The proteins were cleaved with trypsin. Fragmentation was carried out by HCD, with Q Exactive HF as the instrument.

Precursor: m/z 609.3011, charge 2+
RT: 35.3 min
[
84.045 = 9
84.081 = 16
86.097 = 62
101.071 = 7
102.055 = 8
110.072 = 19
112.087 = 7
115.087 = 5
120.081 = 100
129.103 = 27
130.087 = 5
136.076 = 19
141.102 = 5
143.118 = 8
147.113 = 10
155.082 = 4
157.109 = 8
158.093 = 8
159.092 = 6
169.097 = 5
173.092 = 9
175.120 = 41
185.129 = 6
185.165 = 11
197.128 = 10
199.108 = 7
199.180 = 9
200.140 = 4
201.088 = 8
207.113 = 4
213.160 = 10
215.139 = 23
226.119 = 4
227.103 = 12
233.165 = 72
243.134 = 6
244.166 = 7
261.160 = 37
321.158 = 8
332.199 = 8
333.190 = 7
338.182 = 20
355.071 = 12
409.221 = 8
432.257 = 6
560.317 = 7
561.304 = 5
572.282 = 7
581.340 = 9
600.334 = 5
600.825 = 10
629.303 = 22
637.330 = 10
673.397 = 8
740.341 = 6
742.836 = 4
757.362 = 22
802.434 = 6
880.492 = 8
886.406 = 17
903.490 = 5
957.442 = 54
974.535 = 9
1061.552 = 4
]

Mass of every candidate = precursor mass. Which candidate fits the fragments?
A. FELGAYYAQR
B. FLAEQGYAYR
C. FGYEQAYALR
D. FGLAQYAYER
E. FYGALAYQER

B fits best. b and y ions with a match: 1 for A, 10 for B, 1 for C, 1 for D and 1 for E.

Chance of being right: 99%
Assigned peaks: Imm-E-H2O = 84.045, Imm-L/I = 86.097, Imm-Q = 101.071, Imm-E = 102.055, Imm-R-NH3 = 112.087, Imm-F = 120.081, Imm-Y = 136.076, y1-H2O+ = 157.109, y1-NH3+ = 158.093, internal-AE-CO = 173.092, y1+ = 175.120, internal-LA = 185.129, internal-AE = 201.088, a2+ = 233.165, b2+ = 261.160, y2-NH3+ = 321.158, b3+ = 332.199, y2+ = 338.182, y3+ = 409.221, y4+ = 572.282, y5+ = 629.303, y6-NH3+ = 740.341, y6+ = 757.362, y7+ = 886.406, y8+ = 957.442